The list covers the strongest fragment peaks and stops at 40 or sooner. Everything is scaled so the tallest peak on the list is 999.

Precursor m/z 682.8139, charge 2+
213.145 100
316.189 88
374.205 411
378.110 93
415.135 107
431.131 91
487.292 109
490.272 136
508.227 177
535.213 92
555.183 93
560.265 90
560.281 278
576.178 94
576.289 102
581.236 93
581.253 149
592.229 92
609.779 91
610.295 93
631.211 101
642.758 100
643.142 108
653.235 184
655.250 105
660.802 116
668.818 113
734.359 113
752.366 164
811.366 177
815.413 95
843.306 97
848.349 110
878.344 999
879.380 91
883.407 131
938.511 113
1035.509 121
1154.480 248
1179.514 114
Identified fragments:
y5: 653.235
y7 +PQ: 878.344
y9 +YI: 1154.480
b3 +PLY: 374.205
b4 +I: 487.292
Best hit: PLYIPQC(cam)GEC(cam)K, 75%
Measured neutral mass: 1363.613 Da

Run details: The sample: organism: Macaca fascicularis; material: sperm. The protein sample was treated with trypsin for digestion. Measured on timsTOF Pro.